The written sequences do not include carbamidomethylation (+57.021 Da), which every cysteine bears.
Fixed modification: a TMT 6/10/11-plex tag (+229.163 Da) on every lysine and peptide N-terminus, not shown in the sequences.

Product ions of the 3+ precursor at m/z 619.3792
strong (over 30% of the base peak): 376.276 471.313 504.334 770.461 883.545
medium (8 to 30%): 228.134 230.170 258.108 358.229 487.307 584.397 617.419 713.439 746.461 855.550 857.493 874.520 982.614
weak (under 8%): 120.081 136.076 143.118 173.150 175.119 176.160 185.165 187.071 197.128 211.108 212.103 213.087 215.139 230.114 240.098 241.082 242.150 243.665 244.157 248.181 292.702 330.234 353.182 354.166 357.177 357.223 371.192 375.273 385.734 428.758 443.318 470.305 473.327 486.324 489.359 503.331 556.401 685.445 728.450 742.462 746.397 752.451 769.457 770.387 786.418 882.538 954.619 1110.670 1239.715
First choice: QLLEGLVQELQK [0.99]
PTMs: only the fixed ones; Precursor error: -1.4 ppm; Intensity explained: 86%; Measured neutral mass: 1855.116 Da; Stretches of unproven order: none
Fragment ions:
* 187.071 = int. EG
* 228.134 = int. VQ
* 230.114 = int. QE-CO
* 230.170 = tag ion
* 240.098 = int. QE-H2O
* 242.150 = int. LQ
* 244.157 = y2-NH3++
* 258.108 = int. QE
* 330.234 = a1
* 353.182 = int. QEL-H2O
* 357.177 = int. VQE
* 358.229 = b1
* 371.192 = int. QEL
* 376.276 = y1
* 428.758 = y5-H2O++
* 443.318 = a2
* 471.313 = b2
* 486.324 = y2-H2O
* 504.334 = y2
* 556.401 = a3
* 584.397 = b3
* 617.419 = y3
* 685.445 = a4
* 713.439 = b4
* 728.450 = y4-H2O
* 742.462 = a5
* 746.461 = y4
* 752.451 = b5-H2O
* 770.461 = b5
* 855.550 = a6
* 857.493 = y5-NH3
* 874.520 = y5
* 883.545 = b6
* 954.619 = a7
* 982.614 = b7
* 1110.670 = b8
* 1239.715 = b9

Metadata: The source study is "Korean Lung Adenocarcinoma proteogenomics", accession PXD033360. The analysed material came from Homo sapiens. Recorded for this sample: material: lung tissue; clinical group: never-smoker lung adenocarcinoma without EGFR or ALK alteration; extract: tryptic peptides, high-pH reversed-phase fraction, global proteome; fraction: 18. The proteins were cleaved with trypsin. Measured on Q Exactive (HCD).